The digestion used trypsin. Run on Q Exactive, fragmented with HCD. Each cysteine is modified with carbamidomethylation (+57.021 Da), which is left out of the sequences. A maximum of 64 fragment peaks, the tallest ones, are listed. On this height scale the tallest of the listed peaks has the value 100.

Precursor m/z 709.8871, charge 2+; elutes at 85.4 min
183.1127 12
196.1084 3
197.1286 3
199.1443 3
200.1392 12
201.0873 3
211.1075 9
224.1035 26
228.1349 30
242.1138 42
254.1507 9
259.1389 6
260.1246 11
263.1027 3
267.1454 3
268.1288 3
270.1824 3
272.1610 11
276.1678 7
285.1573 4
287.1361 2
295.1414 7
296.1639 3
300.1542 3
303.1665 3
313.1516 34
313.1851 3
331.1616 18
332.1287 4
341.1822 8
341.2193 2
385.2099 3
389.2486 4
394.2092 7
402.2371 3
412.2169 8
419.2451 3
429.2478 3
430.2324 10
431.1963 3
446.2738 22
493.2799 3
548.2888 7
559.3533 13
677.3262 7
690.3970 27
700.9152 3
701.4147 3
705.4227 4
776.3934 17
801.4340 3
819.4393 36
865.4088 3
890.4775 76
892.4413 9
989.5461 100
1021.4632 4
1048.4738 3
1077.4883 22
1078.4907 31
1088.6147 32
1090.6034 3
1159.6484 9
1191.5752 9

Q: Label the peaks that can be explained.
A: 989.55 (y9); 890.48 (y8); 242.11 (b3-18); 819.44 (y7); 313.15 (b4-18); 1088.61 (y10); 690.40 (y6); 446.27 (y4); 331.16 (b4); 559.35 (y5); 260.12 (b3); 272.16 (internal TAV); 430.23 (b5); 1159.65 (y11); 254.15 (internal TAV-18); 412.22 (b5-18); 276.17 (y2); 259.14 (y2-17); 389.25 (y3); 332.13 (internal AEM); 429.25 (y4-17); 402.24 (a5); 801.43 (y7-18); 270.18 (internal AVV); 201.09 (internal AE); 199.14 (internal VV); 303.17 (a4); 300.15 (internal VAE); 431.20 (internal VAEM); 341.22 (internal AVVA)

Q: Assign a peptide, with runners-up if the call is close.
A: ASTAVVAEMLGLTR [almost certain, 99%]

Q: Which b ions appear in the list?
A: b3, b4 and b5.